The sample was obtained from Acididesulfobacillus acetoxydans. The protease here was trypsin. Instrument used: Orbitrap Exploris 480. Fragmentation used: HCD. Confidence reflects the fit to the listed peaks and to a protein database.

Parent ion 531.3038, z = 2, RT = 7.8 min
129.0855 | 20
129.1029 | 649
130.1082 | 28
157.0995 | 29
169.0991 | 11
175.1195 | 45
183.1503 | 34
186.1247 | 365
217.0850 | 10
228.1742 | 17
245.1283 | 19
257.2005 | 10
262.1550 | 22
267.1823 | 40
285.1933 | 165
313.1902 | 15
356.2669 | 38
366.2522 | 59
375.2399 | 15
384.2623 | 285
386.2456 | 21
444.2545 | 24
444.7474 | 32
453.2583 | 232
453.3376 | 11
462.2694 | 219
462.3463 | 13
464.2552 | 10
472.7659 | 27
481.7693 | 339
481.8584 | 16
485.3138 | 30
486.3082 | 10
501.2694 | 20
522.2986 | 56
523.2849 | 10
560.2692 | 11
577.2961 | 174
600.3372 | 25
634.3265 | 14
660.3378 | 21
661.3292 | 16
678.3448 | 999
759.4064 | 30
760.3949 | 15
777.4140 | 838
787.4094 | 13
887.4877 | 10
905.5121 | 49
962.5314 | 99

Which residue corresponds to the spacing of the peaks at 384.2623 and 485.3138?
Here the gap is 101.0515, a match for threonine (T) with its residue mass of 101.0477.

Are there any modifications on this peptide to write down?
Negative.

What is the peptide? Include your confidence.
VGKVTDSLSR
ID confidence: 99%
Runners-up: none in contention

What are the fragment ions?
a(2) 129.10
a(2) isotope 130.11
b(2) 157.10
y(1) 175.12
internal-GK 186.12
internal-TD 217.09
y(2)-NH3 245.13
a(3) 257.20
y(2) 262.16
b(3)-H2O 267.18
b(3) 285.19
a(4) 356.27
b(4)-H2O 366.25
y(3) 375.24
b(4) 384.26
y(4)-H2O 444.25
y(8)-NH3^2+ 444.75
y(8)^2+ 453.26
y(4) 462.27
y(9)-H2O^2+ 472.77
y(9)^2+ 481.77
b(5) 485.31
precursor-H2O^2+ 522.30
y(5)-NH3 560.27
y(5) 577.30
b(6) 600.34
y(6)-H2O 660.34
y(6) 678.34
y(7)-H2O 759.41
y(7)-NH3 760.39
y(7) 777.41
b(9) 887.49
y(8) 905.51
y(9) 962.53

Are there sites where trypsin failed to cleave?
1, after K3.

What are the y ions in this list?
y1, y2, y3, y4, y5, y6, y7, y8 and y9.